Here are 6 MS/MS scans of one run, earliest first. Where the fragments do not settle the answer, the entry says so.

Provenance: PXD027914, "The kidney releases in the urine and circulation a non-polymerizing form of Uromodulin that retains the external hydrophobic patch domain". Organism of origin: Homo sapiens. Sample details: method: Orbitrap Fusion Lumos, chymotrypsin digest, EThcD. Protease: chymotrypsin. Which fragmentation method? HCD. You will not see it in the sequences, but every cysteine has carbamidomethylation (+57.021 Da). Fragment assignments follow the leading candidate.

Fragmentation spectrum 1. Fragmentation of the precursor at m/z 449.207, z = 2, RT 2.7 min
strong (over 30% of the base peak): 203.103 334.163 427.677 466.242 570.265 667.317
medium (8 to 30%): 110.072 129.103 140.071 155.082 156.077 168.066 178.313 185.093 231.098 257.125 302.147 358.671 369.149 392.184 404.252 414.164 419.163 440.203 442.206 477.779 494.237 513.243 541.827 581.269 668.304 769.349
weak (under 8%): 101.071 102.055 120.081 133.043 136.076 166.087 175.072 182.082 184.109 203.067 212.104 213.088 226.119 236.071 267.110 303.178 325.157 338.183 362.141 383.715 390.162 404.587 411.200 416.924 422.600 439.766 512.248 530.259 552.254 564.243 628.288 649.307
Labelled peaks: [(182.082, "y1+ +Y"), (338.183, "y2+ +R"), (466.242, "y3+ +Q"), (581.269, "y4+ +D"), (668.304, "y5+ +S"), (769.349, "y6+ +T"), (358.671, "b6++"), (564.243, "y4-NH3+"), (212.104, "b2-H2O+"), (213.088, "b2-NH3+"), (414.164, "b4-H2O+"), (101.071, "a1+"), (440.203, "precursor-H2O++"), (136.076, "imm(Y)")]
Best hit: QTSDQRY
How sure: 99%
Calculated monoisotopic mass: 896.3988 Da
Bond coverage: 6 of 6
Protein: Beta-hexosaminidase subunit alpha (HEXA, P06865)
Organism: Homo sapiens
Residues the ladder does not order: none
Another precursor seems to contribute: TEPGAGQTH, 2+, precursor 449.21. Ions: y1+ 156.077, b2+ 231.098, y2+ 257.125, y4+ 442.206, y5+ 513.243, y6+ 570.265, y7+ 667.317

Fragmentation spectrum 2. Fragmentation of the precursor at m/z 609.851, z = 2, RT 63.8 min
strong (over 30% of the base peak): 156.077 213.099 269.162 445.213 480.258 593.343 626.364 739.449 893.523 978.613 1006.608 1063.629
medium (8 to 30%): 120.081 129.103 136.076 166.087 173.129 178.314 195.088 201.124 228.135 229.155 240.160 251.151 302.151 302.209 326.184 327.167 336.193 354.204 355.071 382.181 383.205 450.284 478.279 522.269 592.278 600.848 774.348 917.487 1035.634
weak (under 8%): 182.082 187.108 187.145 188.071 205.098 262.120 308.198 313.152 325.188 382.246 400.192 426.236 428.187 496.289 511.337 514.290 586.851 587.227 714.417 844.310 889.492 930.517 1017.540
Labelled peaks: no ion series assigned
Best hit: unidentified

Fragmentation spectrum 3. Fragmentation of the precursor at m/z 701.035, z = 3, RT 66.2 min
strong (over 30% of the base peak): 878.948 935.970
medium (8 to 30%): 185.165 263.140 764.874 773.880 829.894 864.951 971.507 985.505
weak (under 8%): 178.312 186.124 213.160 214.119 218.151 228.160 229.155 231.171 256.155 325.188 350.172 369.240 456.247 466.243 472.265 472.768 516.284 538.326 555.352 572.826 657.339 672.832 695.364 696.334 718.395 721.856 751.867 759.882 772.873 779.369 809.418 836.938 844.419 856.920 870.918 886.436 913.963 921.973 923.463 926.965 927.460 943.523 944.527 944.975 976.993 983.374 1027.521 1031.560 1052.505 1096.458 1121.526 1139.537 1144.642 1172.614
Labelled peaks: [(231.171, "y2+ +VL"), (555.352, "y5+ +PLN"), (836.938, "y15++"), (944.975, "y17++ +TD"), (213.160, "b2+ +VI"), (844.419, "b8+"), (672.832, "b12++"), (773.880, "b14++ +TT"), (878.948, "b16++ +PL"), (935.970, "b17++ +N"), (985.505, "b18++ +V"), (538.326, "y5-NH3+"), (721.856, "y13-NH3++"), (927.460, "b9-H2O+"), (764.874, "b14-H2O++"), (926.965, "b17-H2O++"), (976.993, "b18-NH3++"), (185.165, "a2+"), (695.364, "precursor-NH3+++"), (186.124, "internal NV-CO"), (214.119, "internal NV"), (325.188, "internal PLN")]
Best hit: VITDGRSDTQRDTTPLNVL
How sure: 90%
Calculated monoisotopic mass: 2100.0811 Da
Bond coverage: 8 of 18
Protein: Collagen alpha-1(VI) chain (COL6A1, P12109)
Organism: Homo sapiens
Residues the ladder does not order: V1-I2, T3-D4, G5-D8, T9-D12, P15-L16

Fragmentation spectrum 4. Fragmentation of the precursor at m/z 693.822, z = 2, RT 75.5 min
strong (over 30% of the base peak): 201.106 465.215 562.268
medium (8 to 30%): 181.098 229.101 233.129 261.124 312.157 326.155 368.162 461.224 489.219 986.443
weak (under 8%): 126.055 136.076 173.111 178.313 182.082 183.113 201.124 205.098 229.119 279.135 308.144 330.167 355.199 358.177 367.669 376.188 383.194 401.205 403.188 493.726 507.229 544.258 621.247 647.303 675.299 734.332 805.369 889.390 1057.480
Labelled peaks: no ion series assigned
Best hit: unassigned

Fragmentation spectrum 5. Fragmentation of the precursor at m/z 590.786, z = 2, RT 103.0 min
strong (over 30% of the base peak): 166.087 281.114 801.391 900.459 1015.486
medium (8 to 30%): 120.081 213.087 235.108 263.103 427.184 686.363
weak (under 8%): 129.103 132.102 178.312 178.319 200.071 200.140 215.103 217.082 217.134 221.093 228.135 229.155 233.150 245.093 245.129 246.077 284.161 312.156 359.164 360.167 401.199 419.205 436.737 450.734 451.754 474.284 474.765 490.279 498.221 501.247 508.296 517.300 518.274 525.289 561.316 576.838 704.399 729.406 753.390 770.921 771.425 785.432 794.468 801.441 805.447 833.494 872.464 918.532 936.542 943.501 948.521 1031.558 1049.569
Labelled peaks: [(166.087, "y1+ +F"), (281.114, "y2+ +D"), (263.103, "b2+ +DF"), (419.205, "b3+ +R"), (518.274, "b4+ +V"), (686.363, "b6+ +AP"), (801.391, "b7+ +D"), (401.199, "b7++"), (900.459, "b8+ +V"), (450.734, "b8++"), (1015.486, "b9+ +D"), (245.093, "b2-H2O+"), (501.247, "b4-NH3+"), (235.108, "a2+"), (490.279, "a4+"), (872.464, "a8+"), (213.087, "internal PD"), (215.103, "internal DV"), (312.156, "internal PDV"), (427.184, "internal PDVD"), (474.284, "internal FRVA"), (120.081, "imm(F)")]
Best hit: DFRVAPDVDF
How sure: 95%
Calculated monoisotopic mass: 1179.5560 Da
Bond coverage: 7 of 9
Protein: Aminoacylase-1 (ACY1, Q03154)
Organism: Homo sapiens
Residues the ladder does not order: D1-F2, A5-P6

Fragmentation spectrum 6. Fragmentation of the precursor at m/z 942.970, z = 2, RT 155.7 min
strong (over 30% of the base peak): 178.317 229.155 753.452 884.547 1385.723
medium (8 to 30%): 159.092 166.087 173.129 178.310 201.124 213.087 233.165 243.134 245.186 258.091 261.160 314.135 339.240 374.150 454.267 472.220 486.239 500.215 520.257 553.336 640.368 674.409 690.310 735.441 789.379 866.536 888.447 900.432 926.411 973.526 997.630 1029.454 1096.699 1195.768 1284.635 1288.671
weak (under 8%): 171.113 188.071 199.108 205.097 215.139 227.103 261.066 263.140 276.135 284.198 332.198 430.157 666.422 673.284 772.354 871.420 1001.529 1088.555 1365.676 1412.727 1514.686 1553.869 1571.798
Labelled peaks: [(166.087, "y1+ +F"), (520.257, "y4+ +PAW"), (973.526, "y8+"), (1088.555, "y9+ +D"), (1288.671, "y11+ +SL"), (1385.723, "y12+ +P"), (1571.798, "y13+ +W"), (199.108, "b2+ +TP"), (314.135, "b3+ +D"), (500.215, "b4+ +W"), (1365.676, "b12+"), (171.113, "a2+"), (472.220, "a4+"), (159.092, "imm(W)")]
Best hit: TPDWPSLDSRPLPAWF
How sure: 99%
Calculated monoisotopic mass: 1883.9206 Da
Bond coverage: 8 of 15
Protein: Tissue alpha-L-fucosidase (FUCA1, P04066)
Organism: Homo sapiens
Residues the ladder does not order: T1-P2, S6-L7, S9-L12, P13-W15
Another precursor seems to contribute: IFAENDVVIPLKDVSLL, 2+, precursor 943.04. Ions: y2+ 245.186, b2+ 261.160, b3+ 332.198, y6+ 674.409, b6+ 690.310, b7+ 789.379, y8+ 884.547, b8+ 888.447, y9+ 997.630, b9+ 1001.529, y10+ 1096.699, y11+ 1195.768, b14+ 1553.869